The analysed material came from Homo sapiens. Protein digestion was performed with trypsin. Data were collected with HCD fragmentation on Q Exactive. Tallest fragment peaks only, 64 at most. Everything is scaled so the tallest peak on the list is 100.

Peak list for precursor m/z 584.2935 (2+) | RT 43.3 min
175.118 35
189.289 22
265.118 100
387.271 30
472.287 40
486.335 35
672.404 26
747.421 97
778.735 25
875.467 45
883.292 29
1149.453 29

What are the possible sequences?
1. YEQC(+57.02)TVVLR 99%

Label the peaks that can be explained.
175.118 is y1, 265.118 is a2, 387.271 is y3, 486.335 is y4, 747.421 is y6, 875.467 is y7